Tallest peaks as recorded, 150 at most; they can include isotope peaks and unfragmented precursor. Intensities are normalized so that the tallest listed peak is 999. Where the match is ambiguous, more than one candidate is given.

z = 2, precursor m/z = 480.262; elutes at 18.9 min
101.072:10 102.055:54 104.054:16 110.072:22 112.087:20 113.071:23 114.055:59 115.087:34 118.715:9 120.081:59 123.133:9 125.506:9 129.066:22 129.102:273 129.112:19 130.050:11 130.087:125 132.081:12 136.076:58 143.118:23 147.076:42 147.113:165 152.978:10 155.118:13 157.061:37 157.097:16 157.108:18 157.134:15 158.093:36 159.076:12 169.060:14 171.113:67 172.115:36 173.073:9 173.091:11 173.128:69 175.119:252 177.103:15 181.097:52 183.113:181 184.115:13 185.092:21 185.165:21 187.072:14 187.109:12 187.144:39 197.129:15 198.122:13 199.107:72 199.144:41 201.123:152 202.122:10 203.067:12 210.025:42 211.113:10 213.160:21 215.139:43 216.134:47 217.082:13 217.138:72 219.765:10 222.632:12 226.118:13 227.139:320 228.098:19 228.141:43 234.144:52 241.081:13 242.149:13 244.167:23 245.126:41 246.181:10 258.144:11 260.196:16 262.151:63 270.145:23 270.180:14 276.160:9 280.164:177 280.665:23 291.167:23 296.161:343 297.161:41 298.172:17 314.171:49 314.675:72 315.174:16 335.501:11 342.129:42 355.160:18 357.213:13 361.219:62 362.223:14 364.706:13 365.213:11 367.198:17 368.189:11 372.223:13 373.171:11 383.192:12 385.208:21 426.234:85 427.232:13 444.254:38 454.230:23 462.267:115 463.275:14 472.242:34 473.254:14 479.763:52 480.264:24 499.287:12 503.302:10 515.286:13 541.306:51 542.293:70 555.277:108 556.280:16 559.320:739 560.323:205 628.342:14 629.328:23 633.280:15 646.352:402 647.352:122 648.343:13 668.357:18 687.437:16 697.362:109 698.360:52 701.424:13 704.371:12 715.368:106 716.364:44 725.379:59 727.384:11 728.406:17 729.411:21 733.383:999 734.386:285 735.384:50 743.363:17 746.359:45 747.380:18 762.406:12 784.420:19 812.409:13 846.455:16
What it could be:
* [Acetyl]-AISSPTVSR | 0.99
Calculated monoisotopic mass: 958.5084 Da
Matched intensity: 67%
Protein's organism: Homo sapiens
Neutral mass: 958.509 Da
Fragment assignments:
immonium R-NH3 112.087
b1 114.055
immonium R 129.112
internal-SP-CO 157.097
y1-H2O 157.108
y1-NH3 158.093
internal-PT-CO 171.113
internal-IS-CO 173.128
y1 175.119
internal-PT-H2O 181.097
internal-IS-H2O 183.113
internal-IS-H2O+i 184.115
internal-SP 185.092
internal-VS 187.109
internal-PT 199.107
a2 199.144
internal-IS 201.123
y4-H2O(2+) 222.632
b2 227.139
b2+i 228.141
y2-NH3 245.126
y2 262.151
y5(2+) 280.164
y5(2+)+i 280.665
b3-H2O 296.161
b3-H2O+i 297.161
b3 314.171
y6-H2O(2+) 314.675
y6-H2O(2+)+i 315.174
y3 361.219
y3+i 362.223
y7(2+) 367.198
internal-SSPT 373.171
b4-H2O 383.192
internal-ISSP 385.208
y4-H2O 444.254
y4 462.267
y4+i 463.275
prec(2+) 480.264
y5-H2O 541.306
y5-NH3 542.293
y5 559.320
y5+i 560.323
y6-H2O 628.342
y6-NH3 629.328
y6 646.352
y6+i 647.352
y7-H2O 715.368
y7 733.383
y7+i 734.386
y7+2i 735.384

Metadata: The biological source of the sample is Homo sapiens. Experimental condition: run type: fraction series; material: post-mortem brain tissue; clinical group: dementia; fraction: ERLIC fraction 07. Protease for the digest: trypsin. The spectra were recorded with HCD fragmentation.